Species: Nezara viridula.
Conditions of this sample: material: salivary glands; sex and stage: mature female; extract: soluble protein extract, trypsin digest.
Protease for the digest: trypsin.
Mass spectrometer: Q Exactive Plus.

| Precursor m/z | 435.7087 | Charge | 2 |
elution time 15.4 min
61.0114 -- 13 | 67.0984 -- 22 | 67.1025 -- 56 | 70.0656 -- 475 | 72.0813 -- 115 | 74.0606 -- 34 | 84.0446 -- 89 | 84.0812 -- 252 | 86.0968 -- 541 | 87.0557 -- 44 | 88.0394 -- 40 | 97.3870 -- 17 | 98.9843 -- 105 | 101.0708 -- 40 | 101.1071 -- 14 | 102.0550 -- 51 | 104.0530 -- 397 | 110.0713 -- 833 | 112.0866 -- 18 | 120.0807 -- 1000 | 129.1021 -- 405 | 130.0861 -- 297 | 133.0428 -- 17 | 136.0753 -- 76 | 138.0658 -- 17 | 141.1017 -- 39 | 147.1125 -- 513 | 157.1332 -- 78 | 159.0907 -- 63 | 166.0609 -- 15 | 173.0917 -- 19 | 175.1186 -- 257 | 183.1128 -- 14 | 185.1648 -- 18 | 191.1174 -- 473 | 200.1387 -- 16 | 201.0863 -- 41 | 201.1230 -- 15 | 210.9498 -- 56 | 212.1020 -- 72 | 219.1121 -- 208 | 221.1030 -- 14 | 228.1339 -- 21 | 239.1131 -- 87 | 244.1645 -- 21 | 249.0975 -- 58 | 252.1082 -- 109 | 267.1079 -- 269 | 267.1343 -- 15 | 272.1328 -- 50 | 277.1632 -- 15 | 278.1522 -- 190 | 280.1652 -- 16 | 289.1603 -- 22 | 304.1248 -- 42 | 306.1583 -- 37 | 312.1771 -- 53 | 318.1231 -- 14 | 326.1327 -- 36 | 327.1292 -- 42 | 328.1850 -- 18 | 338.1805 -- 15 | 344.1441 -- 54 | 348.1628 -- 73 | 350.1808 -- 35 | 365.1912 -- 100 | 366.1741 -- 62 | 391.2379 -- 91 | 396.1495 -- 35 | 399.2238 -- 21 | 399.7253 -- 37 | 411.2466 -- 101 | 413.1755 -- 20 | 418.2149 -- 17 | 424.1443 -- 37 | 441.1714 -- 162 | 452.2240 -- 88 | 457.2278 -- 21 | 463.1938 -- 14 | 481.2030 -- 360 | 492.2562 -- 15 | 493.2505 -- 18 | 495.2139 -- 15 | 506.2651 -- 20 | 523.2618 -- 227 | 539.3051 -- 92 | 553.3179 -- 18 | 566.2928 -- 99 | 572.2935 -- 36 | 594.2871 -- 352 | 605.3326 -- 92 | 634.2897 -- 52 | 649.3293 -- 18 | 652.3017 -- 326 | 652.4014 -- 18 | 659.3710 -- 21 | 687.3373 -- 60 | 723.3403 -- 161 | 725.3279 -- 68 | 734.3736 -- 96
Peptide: FAEAYNR, 0.99
Intensity explained: 28%; From protein: Citrate synthase (NEZAVI_LOCUS5945, A0A9P0H5E6); Position in protein: 235-241; Organism: Nezara viridula; Neutral mass: 869.403 Da; Stretches of unproven order: none
Peak annotations: 175.1186 y1, 289.1603 y2, 452.2240 y3, 523.2618 y4, 652.3017 y5, 723.3403 y6, 219.1121 b2, 272.1328 y2-NH3, 634.2897 y5-H2O, 191.1174 a2, 84.0446 immonium E-H2O, 87.0557 immonium N, 102.0550 immonium E, 112.0866 immonium R-NH3, 120.0807 immonium F, 136.0753 immonium Y
Further peaks fit a co-eluting peptide: HEVDIMK (2+), giving 147.1125 y1, 267.1079 b2, 278.1522 y2, 366.1741 b3, 391.2379 y3, 481.2030 b4, 506.2651 y4, 594.2871 b5, 605.3326 y5, 725.3279 b6, 734.3736 y6